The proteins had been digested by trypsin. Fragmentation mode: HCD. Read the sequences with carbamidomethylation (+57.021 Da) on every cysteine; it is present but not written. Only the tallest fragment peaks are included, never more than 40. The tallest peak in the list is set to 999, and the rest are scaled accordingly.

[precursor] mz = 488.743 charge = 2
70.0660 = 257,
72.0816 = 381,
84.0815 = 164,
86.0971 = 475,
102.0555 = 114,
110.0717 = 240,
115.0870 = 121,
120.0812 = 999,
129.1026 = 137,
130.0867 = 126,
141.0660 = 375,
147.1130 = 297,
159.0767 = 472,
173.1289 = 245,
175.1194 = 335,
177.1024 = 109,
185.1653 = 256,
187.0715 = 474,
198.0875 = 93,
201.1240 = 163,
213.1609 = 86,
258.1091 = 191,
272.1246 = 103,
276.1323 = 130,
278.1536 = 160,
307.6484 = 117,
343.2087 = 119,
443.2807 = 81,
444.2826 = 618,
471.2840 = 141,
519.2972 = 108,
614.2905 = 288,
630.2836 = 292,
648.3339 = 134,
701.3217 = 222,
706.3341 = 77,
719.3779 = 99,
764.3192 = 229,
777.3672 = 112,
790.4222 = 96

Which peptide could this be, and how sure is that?
ADAAEAAVMK (near certain, 99%)

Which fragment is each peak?
V immonium = 72.0816 | K-NH3 immonium = 84.0815 | E immonium = 102.0555 | y1-H2O = 129.1026 | y1-NH3 = 130.0867 | y1 = 147.1130 | a2 = 159.0767 | b2 = 187.0715 | b3 = 258.1091 | internal AAE = 272.1246 | y2 = 278.1536 | y5 = 519.2972 | y6 = 648.3339 | y7 = 719.3779

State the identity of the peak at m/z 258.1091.
The peak at m/z 258.1091 belongs to b3, i.e. the first 3 residues (ADA), charge 1+.